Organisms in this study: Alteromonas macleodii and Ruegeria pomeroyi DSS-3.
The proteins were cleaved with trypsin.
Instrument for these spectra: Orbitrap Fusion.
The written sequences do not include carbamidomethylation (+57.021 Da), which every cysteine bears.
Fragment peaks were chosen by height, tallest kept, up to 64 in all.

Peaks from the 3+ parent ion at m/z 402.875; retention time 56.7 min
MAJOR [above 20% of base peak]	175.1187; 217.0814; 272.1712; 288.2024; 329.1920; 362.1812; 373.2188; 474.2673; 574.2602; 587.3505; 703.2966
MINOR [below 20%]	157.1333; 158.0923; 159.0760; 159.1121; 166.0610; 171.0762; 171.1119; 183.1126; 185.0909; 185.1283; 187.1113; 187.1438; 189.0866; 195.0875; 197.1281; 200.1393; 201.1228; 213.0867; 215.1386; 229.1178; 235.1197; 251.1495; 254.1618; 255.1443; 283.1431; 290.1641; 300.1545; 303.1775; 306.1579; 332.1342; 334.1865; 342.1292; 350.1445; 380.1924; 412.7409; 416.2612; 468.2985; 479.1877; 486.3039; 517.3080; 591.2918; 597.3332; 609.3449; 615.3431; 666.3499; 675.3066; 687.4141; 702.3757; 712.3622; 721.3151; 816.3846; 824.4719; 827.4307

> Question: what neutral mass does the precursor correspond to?
Using (m/z − 1.00728) × 3, the mass is 1205.603 Da.

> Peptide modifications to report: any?
No.

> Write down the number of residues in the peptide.
The peptide has 10 residues.

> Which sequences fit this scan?
EIHPDELTPR
Estimated probability: 0.99

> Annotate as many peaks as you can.
y1 +R at 175.12; y2 +P at 272.17; y3 +T at 373.22; y3++ at 187.11; y4 +L at 486.30; y5 +E at 615.34; y7 +PD at 827.43; b3 +EIH at 380.19; b6 +PDE at 721.32; y1-NH3 at 158.09; y2-H2O at 254.16; y2-NH3 at 255.14; y5-H2O at 597.33; y6-H2O at 712.36; b3-H2O at 362.18; b5-H2O at 574.26; b6-H2O at 703.30; b7-H2O at 816.38; a2 at 215.14; internal-PD-CO at 185.09; internal-PD at 213.09; internal-HP at 235.12; internal-IH at 251.15; internal-PDE at 342.13; internal-HPD at 350.14; internal-HPDE at 479.19